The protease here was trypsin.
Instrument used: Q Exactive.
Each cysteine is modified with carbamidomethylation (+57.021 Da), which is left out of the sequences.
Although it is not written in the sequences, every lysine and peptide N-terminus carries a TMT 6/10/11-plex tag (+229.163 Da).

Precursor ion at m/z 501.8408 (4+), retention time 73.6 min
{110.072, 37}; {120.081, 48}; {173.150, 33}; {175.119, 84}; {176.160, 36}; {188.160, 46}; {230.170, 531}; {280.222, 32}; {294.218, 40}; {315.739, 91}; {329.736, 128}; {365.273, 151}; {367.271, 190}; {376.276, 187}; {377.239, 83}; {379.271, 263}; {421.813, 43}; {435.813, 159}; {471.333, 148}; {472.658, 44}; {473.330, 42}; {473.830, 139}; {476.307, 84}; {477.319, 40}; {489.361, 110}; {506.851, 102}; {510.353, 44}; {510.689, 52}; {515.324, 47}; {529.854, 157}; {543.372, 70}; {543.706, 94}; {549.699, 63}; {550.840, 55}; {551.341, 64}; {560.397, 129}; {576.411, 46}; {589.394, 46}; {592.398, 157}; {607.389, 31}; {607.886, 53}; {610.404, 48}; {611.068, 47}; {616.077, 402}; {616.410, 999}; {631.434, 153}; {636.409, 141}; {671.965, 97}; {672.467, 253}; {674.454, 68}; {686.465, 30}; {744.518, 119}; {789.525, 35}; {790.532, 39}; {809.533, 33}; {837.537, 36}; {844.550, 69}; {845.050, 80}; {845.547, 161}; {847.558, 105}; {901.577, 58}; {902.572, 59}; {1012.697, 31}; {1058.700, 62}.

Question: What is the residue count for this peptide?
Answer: It contains 9 residues.

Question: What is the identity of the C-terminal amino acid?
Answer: K (lysine).

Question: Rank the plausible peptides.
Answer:
* FVIKPIDKK, 0.99

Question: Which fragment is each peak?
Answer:
230.170 → whole tag
367.271 → y2^2
376.276 → y1
529.854 → y5^2
636.409 → b7^2
473.830 → b4^2
543.706 → y8^3+i
476.307 → b2
377.239 → b1
543.372 → y8^3
1058.700 → y5
510.689 → y7^3+i
120.081 → imm F
589.394 → b3
472.658 → y6^3
510.353 → y7^3
Another precursor seems to contribute: KAVLAALK, 3+, precursor 501.02. Ions: y2 489.361, y3 560.397, y4 631.434, y5 744.518, b6 1012.697